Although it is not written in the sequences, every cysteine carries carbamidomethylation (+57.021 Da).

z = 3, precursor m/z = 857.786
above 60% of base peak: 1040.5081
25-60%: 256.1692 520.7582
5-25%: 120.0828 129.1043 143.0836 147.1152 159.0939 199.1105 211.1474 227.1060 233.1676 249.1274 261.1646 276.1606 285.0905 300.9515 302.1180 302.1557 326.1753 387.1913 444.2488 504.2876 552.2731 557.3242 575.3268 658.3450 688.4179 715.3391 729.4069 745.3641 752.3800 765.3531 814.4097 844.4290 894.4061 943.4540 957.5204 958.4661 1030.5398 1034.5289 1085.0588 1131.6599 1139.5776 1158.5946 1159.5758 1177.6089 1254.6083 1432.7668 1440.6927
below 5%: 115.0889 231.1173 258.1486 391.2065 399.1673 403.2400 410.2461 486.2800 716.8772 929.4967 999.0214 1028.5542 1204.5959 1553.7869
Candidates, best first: {"AAIFTALSDKIWDVPEVYFEEK": "99%"}
Mods: none | Formula: C122H179N25O36 | Intensity explained: 82% | Backbone bonds with an ion: 17 of 21 | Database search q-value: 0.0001
What each peak is: 115.0889: a2, 120.0828: F immonium, 129.1043: y1-H2O, 143.0836: b2, 147.1152: y1, 159.0939: W immonium, 199.1105: internal PE-CO, 227.1060: internal PE, 231.1173: internal FT-H2O, 233.1676: internal IF-CO, 249.1274: internal FT, 256.1692: b3, 258.1486: y2-H2O, 261.1646: internal IF, 276.1606: y2, 302.1180: internal WD, 326.1753: internal VPE, 387.1913: y3-H2O, 403.2400: b4, 444.2488: internal LSDK, 486.2800: b5-H2O, 504.2876: b5, 520.7582: y8 2+, 552.2731: y4, 557.3242: b11-H2O 2+, 575.3268: b6, 688.4179: b7, 715.3391: y5, 765.3531: internal PEVYFE, 814.4097: y6, 943.4540: y7, 999.0214: y16 2+, 1034.5289: y17 2+, 1040.5081: y8, 1085.0588: y18 2+, 1131.6599: b11, 1139.5776: y9, 1158.5946: y19 2+, 1204.5959: b21-NH3 2+, 1254.6083: y10, 1432.7668: b13, 1440.6927: y11, 1553.7869: y12

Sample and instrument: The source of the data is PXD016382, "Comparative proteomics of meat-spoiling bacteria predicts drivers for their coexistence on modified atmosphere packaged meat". Recorded for this sample: material: bacterial cells; medium: meat simulation medium; time: exponential growth phase. Cleaved with trypsin. Precursors were fragmented using HCD; instrument: Q Exactive HF-X.